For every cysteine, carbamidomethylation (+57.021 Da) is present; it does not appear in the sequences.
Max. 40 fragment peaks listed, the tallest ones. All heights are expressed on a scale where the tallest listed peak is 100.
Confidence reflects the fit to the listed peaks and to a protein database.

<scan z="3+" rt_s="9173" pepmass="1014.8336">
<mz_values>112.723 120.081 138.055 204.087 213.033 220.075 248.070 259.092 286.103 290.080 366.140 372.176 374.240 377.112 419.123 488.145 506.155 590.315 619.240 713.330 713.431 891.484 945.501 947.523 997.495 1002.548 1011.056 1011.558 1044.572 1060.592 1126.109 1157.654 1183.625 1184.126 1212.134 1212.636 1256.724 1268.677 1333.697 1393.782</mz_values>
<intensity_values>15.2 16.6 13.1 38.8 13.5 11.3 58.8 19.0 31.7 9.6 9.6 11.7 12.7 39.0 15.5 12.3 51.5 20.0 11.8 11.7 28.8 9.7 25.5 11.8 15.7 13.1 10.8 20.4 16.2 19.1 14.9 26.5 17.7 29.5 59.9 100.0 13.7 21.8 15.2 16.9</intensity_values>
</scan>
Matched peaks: a2 = 220.075, b2 = 248.070, int. EE = 259.092, int. CE = 290.080, int. EEL = 372.176, y3 = 374.240, b3 = 377.112, int. CEE = 419.123, b4-H2O = 488.145, b4 = 506.155, y5 = 590.315, b5 = 619.240, y8 = 945.501, y18-NH3²⁺ = 1002.548, y18²⁺ = 1011.056, y18²⁺ iso1 = 1011.558, y9 = 1044.572, y19²⁺ = 1060.592, y20²⁺ = 1126.109, y10 = 1157.654, y21²⁺ = 1183.625, y21²⁺ iso1 = 1184.126, y22²⁺ = 1212.134, y22²⁺ iso1 = 1212.636, y11 = 1256.724, y23²⁺ = 1268.677, y12 = 1393.782
Best candidate: SCEELGN(+0.98)MVQELSGLHVLVNQLSENLK with an M+1 precursor - 90%
Modified residues: deamidation on N7
Theoretical neutral mass: 3040.4845 Da
Explained intensity: 75%
Protein match: Thrombospondin-2 (THBS2, P35442)
Position in protein: 269-295
Measured neutral mass: 3041.479 Da (M+1 peak)
Residues the ladder does not order: S1-C2, Q10-L15, N20-L22, S23-E24, N25-K27

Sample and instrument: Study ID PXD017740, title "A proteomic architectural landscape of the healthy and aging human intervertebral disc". Sample species: Homo sapiens. Sample details: material: intervertebral disc; extract: 4M guanidine hydrochloride extract, tryptic peptides; fraction: high pH reversed-phase fraction 2. Digestion protease: trypsin. Spectra were recorded on Orbitrap Fusion Lumos using HCD fragmentation.